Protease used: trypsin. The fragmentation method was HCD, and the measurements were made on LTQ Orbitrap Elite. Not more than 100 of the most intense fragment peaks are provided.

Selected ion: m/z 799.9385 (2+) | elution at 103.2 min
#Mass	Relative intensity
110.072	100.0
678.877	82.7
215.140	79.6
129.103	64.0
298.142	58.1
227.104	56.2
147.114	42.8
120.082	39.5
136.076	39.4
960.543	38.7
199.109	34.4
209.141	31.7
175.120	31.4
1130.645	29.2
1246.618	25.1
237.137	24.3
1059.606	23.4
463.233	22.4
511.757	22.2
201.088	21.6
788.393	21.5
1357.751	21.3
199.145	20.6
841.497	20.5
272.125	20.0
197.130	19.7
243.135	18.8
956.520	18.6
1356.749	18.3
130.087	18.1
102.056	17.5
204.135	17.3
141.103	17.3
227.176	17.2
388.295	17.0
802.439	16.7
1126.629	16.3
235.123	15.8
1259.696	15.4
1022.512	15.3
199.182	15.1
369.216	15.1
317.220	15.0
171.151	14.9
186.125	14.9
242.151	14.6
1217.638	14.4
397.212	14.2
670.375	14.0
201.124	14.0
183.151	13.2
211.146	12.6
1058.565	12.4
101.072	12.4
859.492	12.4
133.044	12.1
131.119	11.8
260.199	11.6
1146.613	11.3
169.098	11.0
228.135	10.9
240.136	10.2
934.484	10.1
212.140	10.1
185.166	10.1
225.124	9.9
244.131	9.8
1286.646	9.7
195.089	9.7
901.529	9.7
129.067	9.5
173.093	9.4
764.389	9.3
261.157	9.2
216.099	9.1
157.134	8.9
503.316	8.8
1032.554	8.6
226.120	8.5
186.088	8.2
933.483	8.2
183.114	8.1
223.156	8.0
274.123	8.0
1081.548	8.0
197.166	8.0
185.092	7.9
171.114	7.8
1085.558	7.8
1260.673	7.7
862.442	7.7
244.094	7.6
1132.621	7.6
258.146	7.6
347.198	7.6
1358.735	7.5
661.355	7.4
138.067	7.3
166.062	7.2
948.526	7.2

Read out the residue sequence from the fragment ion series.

For the precursor at m/z 799.9385 in charge state 2+, the neutral mass is 1597.862 Da.

y ladder from the C-terminus, baseline water + proton = 19.018:
y1 147.114: +128.096 = K
y2 260.199: +113.085 = L/I
y3 388.295: +128.096 = K
y4 503.316: +115.021 = D
y? 859.492: +356.176 = a gap of unknown composition
y? 960.543: +101.051 = T
y? 1059.606: +99.063 = V
y? 1130.645: +71.039 = A
y? 1259.696: +129.051 = E
y? 1356.749: +97.053 = P
From the last y ion to the intact peptide (MH+): 242.12 = possibly E + L/I, or K + N, or N + Q

Reading, N- to C-terminus: (242.12 Da)PEAVT(356.176 Da)DKLK (unresolved stretches are given as masses). L is written for L/I.

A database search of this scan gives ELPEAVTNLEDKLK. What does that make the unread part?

The gap of 242.12 is EL, calculated 242.127.
The gap of 356.176 is NLE, calculated 356.170.
Total: 1597.856 Da calculated, 1597.862 Da from the precursor.

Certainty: 0.99
Ion assignments: 102.056 (a1); 129.103 (y1-18); 130.087 (y1-17); 147.114 (y1); 215.140 (a2); 225.124 (b2-18); 243.135 (b2); 260.199 (y2); 298.142 (int(PEA)); 388.295 (y3); 397.212 (int(PEAV)); 503.316 (y4); 678.877 (y12(2+)); 859.492 (y7); 960.543 (y8); 1059.606 (y9); 1130.645 (y10); 1259.696 (y11); 1356.749 (y12); 1357.751 (y12 iso1)